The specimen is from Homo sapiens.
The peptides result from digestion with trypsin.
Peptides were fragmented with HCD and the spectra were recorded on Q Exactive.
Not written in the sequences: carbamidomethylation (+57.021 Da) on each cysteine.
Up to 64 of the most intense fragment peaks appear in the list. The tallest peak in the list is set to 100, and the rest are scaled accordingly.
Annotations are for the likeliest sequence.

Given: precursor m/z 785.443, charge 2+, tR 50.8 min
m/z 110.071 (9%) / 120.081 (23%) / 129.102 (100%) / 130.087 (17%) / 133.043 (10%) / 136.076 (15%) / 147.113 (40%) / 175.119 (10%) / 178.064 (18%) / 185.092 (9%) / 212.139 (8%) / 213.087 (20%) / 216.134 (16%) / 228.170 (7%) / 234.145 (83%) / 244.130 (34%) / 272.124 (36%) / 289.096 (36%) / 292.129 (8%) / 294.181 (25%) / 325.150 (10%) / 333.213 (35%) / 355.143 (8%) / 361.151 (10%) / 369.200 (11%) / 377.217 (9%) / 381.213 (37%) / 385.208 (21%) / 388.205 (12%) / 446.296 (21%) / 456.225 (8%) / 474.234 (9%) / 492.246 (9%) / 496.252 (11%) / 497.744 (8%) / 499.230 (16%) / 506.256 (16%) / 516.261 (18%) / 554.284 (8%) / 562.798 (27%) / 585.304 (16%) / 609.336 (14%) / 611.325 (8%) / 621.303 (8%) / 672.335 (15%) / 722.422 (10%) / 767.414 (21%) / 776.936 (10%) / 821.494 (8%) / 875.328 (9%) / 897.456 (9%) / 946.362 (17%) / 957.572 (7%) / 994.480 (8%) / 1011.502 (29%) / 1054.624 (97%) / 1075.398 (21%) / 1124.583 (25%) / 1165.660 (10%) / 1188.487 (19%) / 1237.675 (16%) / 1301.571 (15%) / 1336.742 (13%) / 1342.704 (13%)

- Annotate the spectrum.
  129.102 is y(1)-H2O; 130.087 is y(1)-NH3; 133.043 is imm C(cam); 147.113 is y(1); 216.134 is y(2)-H2O; 228.170 is b(2); 234.145 is y(2); 289.096 is CQ internal; 333.213 is y(3); 388.205 is b(3); 446.296 is y(4); 496.252 is PGNLN internal; 497.744 is b(9)-NH3++; 499.230 is b(4)-NH3; 506.256 is b(9)++; 516.261 is b(4); 554.284 is b(10)-NH3++; 562.798 is b(10)++; 609.336 is PGNLNI internal; 776.936 is prec-NH3++; 897.456 is b(8); 957.572 is y(9); 994.480 is b(9)-NH3; 1011.502 is b(9); 1054.624 is y(10); 1124.583 is b(10); 1165.660 is y(11)-NH3; 1237.675 is b(11); 1336.742 is b(12); 1342.704 is y(12)

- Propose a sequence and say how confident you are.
  KVCQPGNLNILVSK
Confidence: secure
Other candidates: nothing close